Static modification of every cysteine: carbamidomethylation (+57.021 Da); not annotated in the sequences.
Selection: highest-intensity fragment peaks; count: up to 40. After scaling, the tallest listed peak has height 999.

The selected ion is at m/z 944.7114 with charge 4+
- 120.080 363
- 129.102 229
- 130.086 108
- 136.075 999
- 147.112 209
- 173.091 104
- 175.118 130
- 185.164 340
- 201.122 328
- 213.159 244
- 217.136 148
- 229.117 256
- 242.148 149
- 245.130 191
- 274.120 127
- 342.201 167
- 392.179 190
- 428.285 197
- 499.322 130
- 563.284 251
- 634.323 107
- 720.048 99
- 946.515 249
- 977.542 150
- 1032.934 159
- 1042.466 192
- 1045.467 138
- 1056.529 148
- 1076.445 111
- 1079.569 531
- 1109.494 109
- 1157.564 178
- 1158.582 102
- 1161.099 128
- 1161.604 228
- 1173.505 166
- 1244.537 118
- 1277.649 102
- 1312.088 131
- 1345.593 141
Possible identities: {"DLYANNVMSGGTTMYPGIADRMQKEITALAPSTMK": "60%"}
Neutral mass: 3774.816 Da
Fragment ions:
m/z 136.075: imm Y
m/z 1079.569: y(20)++
m/z 201.122: a(2)
m/z 229.117: b(2)
m/z 563.284: y(5)
m/z 129.102: y(1)-H2O
m/z 1161.604: y(11)
m/z 147.112: y(1)
m/z 392.179: b(3)
m/z 242.148: internal GIA
m/z 1161.099: y(21)++
m/z 130.086: y(1)-NH3
m/z 634.323: y(6)
m/z 173.091: internal TA
m/z 720.048: y(20)+++

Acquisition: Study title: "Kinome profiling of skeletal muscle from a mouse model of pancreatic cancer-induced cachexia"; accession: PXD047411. Biological source: Mus musculus. Quadriceps lysate (1 mg protein) enriched on multiplexed kinase inhibitor beads, then reduced, alkylated and digested with trypsin; C18 cleanup; nanoLC C18 120-min gradient; Orbitrap data-dependent acquisition with HCD. Sample details: strain: C57BL/6J; material: quadriceps muscle; extract: multiplexed kinase inhibitor bead enrichment. Proteins were digested with trypsin. The mass spectrometer used was Q Exactive HF, with HCD as the fragmentation method.